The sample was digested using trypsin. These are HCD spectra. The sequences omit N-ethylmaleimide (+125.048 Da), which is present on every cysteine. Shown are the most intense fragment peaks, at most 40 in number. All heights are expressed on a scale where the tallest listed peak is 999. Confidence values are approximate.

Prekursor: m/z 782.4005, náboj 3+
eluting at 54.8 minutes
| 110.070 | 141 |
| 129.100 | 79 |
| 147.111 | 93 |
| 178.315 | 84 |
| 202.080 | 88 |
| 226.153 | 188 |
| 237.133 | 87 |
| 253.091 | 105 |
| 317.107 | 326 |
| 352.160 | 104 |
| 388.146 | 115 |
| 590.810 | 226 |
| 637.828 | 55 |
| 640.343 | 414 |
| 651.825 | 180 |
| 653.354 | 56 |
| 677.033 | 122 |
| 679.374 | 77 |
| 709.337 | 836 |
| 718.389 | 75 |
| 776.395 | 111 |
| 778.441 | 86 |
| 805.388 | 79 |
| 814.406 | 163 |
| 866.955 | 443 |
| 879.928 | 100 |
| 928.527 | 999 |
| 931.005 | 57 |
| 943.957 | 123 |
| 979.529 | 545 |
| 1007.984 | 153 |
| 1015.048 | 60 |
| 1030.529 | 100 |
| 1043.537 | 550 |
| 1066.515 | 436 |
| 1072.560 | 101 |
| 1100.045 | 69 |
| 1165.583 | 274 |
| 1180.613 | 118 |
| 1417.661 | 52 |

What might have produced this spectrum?
SNDAPKPQLDVHDPIMQQAIK
Est. probability: 0.99

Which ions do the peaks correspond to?
- 928.53: y(8)
- 709.34: b(13) 2+
- 979.53: y(17) 2+
- 866.96: y(15) 2+
- 1066.52: b(10)
- 640.34: y(11) 2+
- 317.11: b(3)
- 1165.58: b(11)
- 590.81: y(10) 2+
- 226.15: int(PK)
- 651.83: b(12) 2+
- 814.41: b(15) 2+
- 1007.98: b(18) 2+
- 110.07: Imm-H
- 943.96: b(17) 2+
- 677.03: y(18) 3+
- 1180.61: y(10)
- 388.15: b(4)
- 776.40: precursor-H2O 3+
- 253.09: int(HD)
- 352.16: int(DVH)
- 1072.56: y(19) 2+
- 879.93: b(16) 2+
- 147.11: y(1)
- 202.08: b(2)
- 237.13: int(VH)
- 129.10: y(1)-H2O
- 679.37: int(PKPQLD)
- 718.39: y(6)
- 1100.05: b(20) 2+
- 1015.05: y(18) 2+
- 931.01: y(16) 2+
- 1417.66: b(13)